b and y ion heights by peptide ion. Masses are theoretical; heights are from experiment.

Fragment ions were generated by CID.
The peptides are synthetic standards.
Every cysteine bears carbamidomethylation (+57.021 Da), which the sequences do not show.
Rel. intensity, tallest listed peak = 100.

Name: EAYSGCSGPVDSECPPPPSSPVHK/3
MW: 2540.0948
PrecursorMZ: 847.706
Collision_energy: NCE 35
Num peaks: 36
284.172 1 y2
364.150 2 b3
376.208 2 y7^2
424.735 14 y8^2
451.182 2 b4
473.261 17 y9^2
480.293 4 y4
508.204 3 b5
521.788 54 y10^2
567.325 5 y5
601.803 6 y11^2
654.357 3 y6
666.324 1 y12^2
668.234 4 b6
709.840 15 y13^2
751.410 11 y7
755.266 3 b7
767.354 30 y14^2
812.288 3 b8
816.888 3 y15^2
865.414 26 y16^2
893.925 74 y17^2
937.441 100 y18^2
945.515 10 y9
1008.409 7 b10
1017.456 43 y19^2
1042.568 13 y10
1045.967 97 y20^2
1089.483 89 y21^2
1123.436 3 b11
1171.015 31 y22^2
1198.002 2 b23^2
1202.599 2 y11
1339.511 2 b13
1418.673 1 y13
1499.541 7 b14

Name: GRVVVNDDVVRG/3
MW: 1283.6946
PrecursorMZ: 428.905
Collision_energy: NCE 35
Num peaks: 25
157.103 2 b3^2
214.130 3 b2
215.642 9 y4^2
232.140 11 y2
256.171 9 b5^2
273.156 6 y5^2
313.198 19 b3
330.669 12 y6^2
331.209 100 y3
370.706 40 b7^2
387.691 19 y7^2
412.267 28 b4
437.225 1 y8^2
477.754 58 b9^2
511.335 26 b5
527.288 11 b10^2
536.293 30 y10^2
545.304 31 y5
605.339 3 b11^2
614.344 1 y11^2
625.378 11 b6
660.331 10 y6
740.405 5 b7
774.374 3 y7
855.432 9 b8

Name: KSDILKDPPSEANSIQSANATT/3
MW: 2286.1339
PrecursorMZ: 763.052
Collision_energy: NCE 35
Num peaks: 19
557.329 2 b5
564.262 4 y6
605.819 4 b11^2
641.338 4 b12^2
685.424 7 b6
692.321 11 y7
698.359 9 b13^2
741.875 11 b14^2
798.417 33 b15^2
800.451 16 b7
862.447 40 b16^2
897.504 2 b8
905.963 11 b17^2
922.455 2 y18^2
941.481 42 b18^2
998.503 31 b19^2
1034.021 100 b20^2
1036.511 2 y20^2
1084.545 47 b21^2

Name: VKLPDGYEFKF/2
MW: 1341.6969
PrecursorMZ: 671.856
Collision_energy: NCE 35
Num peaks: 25
228.171 13 b2
294.181 4 y2
341.255 24 b3
367.181 3 y5^2
387.213 2 b7^2
395.692 1 y6^2
438.307 2 b4
441.250 9 y3
453.206 1 y7^2
501.732 3 y8^2
525.269 4 b9^2
553.334 13 b5
558.274 13 y9^2
570.292 22 y4
589.316 23 b10^2
610.356 4 b6
622.322 18 y10^2
773.419 5 b7
790.377 17 y6
902.462 15 b8
905.404 4 y7
1002.457 100 y8
1049.530 17 b9
1115.541 56 y9
1177.625 2 b10

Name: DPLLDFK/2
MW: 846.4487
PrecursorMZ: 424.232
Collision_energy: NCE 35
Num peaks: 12
147.113 2 y1
213.087 14 b2
294.181 100 y2
318.192 11 y5^2
326.171 40 b3
366.718 26 y6^2
409.208 38 y3
439.255 22 b4
522.292 62 y4
554.282 83 b5
635.376 51 y5
701.350 4 b6

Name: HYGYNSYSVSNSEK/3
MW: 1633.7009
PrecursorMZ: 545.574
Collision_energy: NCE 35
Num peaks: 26
276.155 1 y2
301.130 2 b2
318.132 2 b5^2
332.169 7 y6^2
361.648 13 b6^2
363.187 4 y3
375.685 20 y7^2
443.180 22 b7^2
457.217 14 y8^2
477.230 24 y4
486.696 25 b8^2
500.733 6 y9^2
521.214 4 b4
536.230 20 b9^2
564.262 61 y5
579.746 9 b10^2
635.257 11 b5
636.768 6 b11^2
663.331 29 y6
680.284 3 b12^2
722.289 35 b6
744.805 5 b13^2
750.363 100 y7
885.353 12 b7
913.426 8 y8
972.385 5 b8